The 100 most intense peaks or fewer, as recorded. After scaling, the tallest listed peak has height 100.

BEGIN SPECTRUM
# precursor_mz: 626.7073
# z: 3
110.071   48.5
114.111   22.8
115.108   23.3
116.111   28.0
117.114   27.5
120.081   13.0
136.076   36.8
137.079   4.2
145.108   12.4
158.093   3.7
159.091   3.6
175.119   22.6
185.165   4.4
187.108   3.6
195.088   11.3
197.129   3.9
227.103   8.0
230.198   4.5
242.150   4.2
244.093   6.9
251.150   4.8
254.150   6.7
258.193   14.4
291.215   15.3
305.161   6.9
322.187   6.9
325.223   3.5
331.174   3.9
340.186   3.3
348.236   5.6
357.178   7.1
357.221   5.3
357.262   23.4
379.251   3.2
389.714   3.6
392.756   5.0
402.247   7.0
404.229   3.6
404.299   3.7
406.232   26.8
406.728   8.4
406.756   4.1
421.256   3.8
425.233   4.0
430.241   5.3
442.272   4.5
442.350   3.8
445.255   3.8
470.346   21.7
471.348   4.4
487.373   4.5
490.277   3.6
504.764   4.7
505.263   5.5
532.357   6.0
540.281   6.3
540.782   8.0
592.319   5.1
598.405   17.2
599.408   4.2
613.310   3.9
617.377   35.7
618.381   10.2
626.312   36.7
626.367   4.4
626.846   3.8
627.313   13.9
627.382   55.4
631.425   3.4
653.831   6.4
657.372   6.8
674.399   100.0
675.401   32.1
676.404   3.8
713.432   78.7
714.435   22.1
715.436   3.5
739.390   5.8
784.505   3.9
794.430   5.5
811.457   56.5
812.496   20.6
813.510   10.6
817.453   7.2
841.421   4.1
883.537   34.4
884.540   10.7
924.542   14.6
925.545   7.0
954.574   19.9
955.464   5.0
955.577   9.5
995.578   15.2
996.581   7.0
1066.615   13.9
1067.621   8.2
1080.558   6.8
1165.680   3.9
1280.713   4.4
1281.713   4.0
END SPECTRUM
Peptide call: [iTRAQ4plex]-LVLQDVAALHGPVVFR 99%
Modified residues: an iTRAQ 4-plex tag on the N-terminus; Calculated monoisotopic mass: 1877.1009 Da; Precursor error: -0.4 ppm; Matched intensity: 72%; Bonds covered: 14 of 15; Protein match: L-amino-acid oxidase (Il4i1, O09046); Position in protein: 415-430; Organism: Mus musculus; Observed mass: 1877.100 Da; Order not fixed by the main ion series: P12-V13
Interpreted peaks: y6 at 674.399, b5 at 713.432, y7 at 811.457, Imm-H at 110.071, y5 at 617.377, b7 at 883.537, y6+i at 675.401, reporter at 116.111, reporter at 117.114, y7(2+) at 406.232, b2 at 357.262, reporter at 115.108, reporter at 114.111, y1 at 175.119, b5+i at 714.435, b3 at 470.346, b6 at 812.496, b8 at 954.574, b4 at 598.405, y9 at 995.578, y8 at 924.542, b1 at 258.193, y10 at 1066.615, Imm-F at 120.081, tag ion at 145.108, internal-HG at 195.088, b7+i at 884.540, y5+i at 618.381, b8+i at 955.577, y10+i at 1067.621, internal-LQD at 357.178, y8+i at 925.545, y9+i at 996.581, y2 at 322.187, internal-QD at 244.093, y2-NH3 at 305.161, y6-NH3 at 657.372, internal-GPV at 254.150, y7-NH3 at 794.430, internal-LH at 251.150, a1 at 230.198, y12 at 1280.713, b3+i at 471.348, internal-LQ at 242.150, b4+i at 599.408, y12+i at 1281.713, a6 at 784.505, y11 at 1165.680, internal-PV at 197.129, a3 at 442.350, y6+2i at 676.404, y3 at 421.256, y1-NH3 at 158.093, y3-NH3 at 404.229, b5+2i at 715.436

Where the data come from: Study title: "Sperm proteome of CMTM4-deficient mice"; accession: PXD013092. This one is from Mus musculus. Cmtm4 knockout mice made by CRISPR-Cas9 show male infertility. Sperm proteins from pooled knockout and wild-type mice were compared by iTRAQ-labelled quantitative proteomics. Experimental condition: material: sperm; itraq mix: Cmtm4 knockout and wild type. Proteins were subjected to digestion with trypsin. The instrument in this experiment was Q Exactive.